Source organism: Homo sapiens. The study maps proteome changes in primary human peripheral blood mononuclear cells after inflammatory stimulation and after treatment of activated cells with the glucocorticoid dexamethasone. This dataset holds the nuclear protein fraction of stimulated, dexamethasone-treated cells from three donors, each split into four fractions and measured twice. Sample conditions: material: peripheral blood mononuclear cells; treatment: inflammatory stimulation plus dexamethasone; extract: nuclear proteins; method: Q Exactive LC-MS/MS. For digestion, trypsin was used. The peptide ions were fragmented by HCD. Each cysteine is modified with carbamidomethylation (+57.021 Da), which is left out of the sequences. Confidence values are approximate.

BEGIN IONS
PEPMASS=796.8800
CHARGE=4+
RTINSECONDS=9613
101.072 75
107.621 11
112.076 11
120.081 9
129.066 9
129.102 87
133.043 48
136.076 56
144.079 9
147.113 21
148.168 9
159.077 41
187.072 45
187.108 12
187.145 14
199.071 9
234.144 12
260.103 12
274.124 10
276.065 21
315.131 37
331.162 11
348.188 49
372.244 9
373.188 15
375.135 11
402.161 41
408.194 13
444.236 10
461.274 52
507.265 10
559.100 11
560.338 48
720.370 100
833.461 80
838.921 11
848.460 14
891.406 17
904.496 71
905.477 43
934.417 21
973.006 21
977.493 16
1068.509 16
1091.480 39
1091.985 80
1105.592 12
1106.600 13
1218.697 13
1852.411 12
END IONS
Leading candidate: DAQSPDESKTNEKLYTVCDVALCVINSK
Confidence in the match: 90%
Chemical formula: C133H218N36O50S2
Monoisotopic mass: 3183.5064 Da
Mass error: -4.9 ppm
Matched intensity: 75%
Cleavages seen: 12 of 27
Protein: Sister chromatid cohesion protein PDS5 homolog A (PDS5A, Q29RF7)
Position in protein: 1062-1089
Neutral mass: 3183.491 Da
Residues the ladder does not order: D1-A2, P5-D19
Fragment ions: 101.072 (immonium Q) | 129.102 (y1-H2O) | 133.043 (immonium C(cam)) | 136.076 (immonium Y) | 147.113 (y1) | 159.077 (a2) | 187.072 (b2) | 234.144 (y2) | 274.124 (LC internal) | 276.065 (CD internal) | 315.131 (b3) | 331.162 (y3-NH3) | 348.188 (y3) | 373.188 (LCV internal) | 375.135 (VCD internal) | 402.161 (b4) | 444.236 (y4-NH3) | 461.274 (y4) | 560.338 (y5) | 720.370 (y6) | 833.461 (y7) | 904.496 (y8) | 1091.480 (b19²⁺) | 1091.985 (b19²⁺ M+1)